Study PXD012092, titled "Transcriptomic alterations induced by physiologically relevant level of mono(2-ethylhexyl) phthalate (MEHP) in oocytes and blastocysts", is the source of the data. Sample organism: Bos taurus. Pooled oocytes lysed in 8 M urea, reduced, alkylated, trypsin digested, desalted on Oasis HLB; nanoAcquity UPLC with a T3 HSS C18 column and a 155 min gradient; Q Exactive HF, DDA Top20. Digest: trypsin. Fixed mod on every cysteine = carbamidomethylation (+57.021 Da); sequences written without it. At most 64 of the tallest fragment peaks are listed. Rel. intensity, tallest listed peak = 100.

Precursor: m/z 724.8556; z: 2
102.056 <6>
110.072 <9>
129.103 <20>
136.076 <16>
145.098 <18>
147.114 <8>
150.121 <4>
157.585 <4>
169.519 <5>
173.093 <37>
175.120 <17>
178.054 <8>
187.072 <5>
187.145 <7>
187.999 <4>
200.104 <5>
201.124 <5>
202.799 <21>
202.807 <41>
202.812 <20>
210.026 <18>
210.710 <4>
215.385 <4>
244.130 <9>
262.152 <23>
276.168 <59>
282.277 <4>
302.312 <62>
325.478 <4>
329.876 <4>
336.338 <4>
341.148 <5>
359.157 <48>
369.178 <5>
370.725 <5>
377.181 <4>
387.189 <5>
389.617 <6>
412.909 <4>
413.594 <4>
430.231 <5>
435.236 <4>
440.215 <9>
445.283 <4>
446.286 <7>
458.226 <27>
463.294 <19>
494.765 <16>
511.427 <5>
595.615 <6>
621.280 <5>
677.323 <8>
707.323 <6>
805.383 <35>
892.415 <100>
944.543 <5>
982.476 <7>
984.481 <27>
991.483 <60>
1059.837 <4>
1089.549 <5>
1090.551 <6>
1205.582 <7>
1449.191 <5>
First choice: TAADVVSGANSVDSR (prob. 0.99)
Modified residues: none; Monoisotopic mass: 1447.6903 Da; Mass error: +4.4 ppm; Share of listed intensity explained: 46%; Backbone bonds with an ion: 10 of 14; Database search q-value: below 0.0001; Protein match: OTU domain-containing protein 4 (OTUD4, E1BN58); Position in protein: 996-1010; Taxon: Bos taurus; Neutral mass: 1447.697 Da; Residues whose order the peaks leave open: T1-A2, G8-A9, N10-V12
Labelled peaks:
ion	m/z
a2	145.10
b2	173.09
y1	175.12
int AD	187.07
b3	244.13
y2	262.15
b4-H2O	341.15
b4	359.16
y3	377.18
a5	430.23
b5-H2O	440.22
b5	458.23
y6	677.32
y8	805.38
y9	892.42
y10	991.48
y11	1090.55
y12	1205.58